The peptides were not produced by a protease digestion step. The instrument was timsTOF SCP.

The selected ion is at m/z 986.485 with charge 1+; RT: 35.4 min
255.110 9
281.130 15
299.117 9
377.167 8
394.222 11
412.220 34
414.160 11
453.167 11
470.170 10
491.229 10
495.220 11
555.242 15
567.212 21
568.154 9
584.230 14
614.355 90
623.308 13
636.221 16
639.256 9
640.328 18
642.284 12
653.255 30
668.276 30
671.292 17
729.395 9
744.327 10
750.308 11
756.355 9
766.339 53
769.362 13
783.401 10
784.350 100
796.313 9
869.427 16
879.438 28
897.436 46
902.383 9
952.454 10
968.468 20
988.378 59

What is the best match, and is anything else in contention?
QEDPNSIIA
Confidence: secure
Alternative assignments: none

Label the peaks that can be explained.
614.355: y6, 729.395: y7, 584.230: b5, 784.350: b7, 897.436: b8, 453.167: b4-NH3, 567.212: b5-NH3, 653.255: b6-H2O, 766.339: b7-H2O, 879.438: b8-H2O, 756.355: a7, 968.468: precursor-H2O, 412.220: int(PNSI), 414.160: int(DPNS)

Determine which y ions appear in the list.
y6 and y7.

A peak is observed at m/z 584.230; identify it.
Identity of m/z 584.230: b5 - the first 5 residues (QEDPN), charge 1+.

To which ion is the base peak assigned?
The peak at m/z 784.350 comes from b7, that is, the first 7 residues (QEDPNSI), charge 1+.

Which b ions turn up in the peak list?
b5, b7 and b8.